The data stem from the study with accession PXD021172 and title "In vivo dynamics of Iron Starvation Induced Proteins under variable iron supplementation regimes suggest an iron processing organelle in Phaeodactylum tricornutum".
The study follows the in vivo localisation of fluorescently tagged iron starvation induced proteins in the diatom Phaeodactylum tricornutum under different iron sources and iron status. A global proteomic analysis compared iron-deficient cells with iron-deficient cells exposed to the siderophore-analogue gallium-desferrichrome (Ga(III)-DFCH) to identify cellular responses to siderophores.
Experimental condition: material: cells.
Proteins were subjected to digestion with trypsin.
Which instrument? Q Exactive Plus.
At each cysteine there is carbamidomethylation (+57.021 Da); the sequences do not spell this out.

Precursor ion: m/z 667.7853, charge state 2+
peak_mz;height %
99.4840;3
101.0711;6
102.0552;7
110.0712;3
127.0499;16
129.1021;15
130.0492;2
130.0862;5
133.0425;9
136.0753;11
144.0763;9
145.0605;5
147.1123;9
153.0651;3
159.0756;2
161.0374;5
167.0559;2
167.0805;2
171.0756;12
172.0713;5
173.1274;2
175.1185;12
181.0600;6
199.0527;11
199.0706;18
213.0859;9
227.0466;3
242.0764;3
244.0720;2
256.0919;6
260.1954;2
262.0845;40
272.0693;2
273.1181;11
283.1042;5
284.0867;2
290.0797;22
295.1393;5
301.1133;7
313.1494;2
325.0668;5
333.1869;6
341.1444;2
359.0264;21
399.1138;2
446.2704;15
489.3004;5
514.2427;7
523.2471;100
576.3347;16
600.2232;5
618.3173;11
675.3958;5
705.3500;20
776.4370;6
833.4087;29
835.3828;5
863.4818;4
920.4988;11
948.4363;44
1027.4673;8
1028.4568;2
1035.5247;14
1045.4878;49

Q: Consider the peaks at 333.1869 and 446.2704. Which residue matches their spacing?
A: The spacing comes out at 113.0835. That corresponds to leucine or isoleucine (L/I), residue mass 113.0841.

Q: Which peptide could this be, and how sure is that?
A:
#1 CEPN(+0.98)GASGDLTGR, 99%

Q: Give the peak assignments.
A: 175.1185 is y1 | 333.1869 is y3 | 446.2704 is y4 | 618.3173 is y6 | 705.3500 is y7 | 833.4087 is y9 | 948.4363 is y10 | 1045.4878 is y11 | 523.2471 is y11++ | 290.0797 is b2 | 1027.4673 is y11-H2O | 1028.4568 is y11-NH3 | 514.2427 is y11-H2O++ | 272.0693 is b2-H2O | 133.0425 is a1 | 262.0845 is a2 | 127.0499 is int SG-H2O | 145.0605 is int SG | 159.0756 is int AS | 213.0859 is int PN(+0.98) | 273.1181 is int GASG | 341.1444 is int PN(+0.98)GA | 102.0552 is imm(E)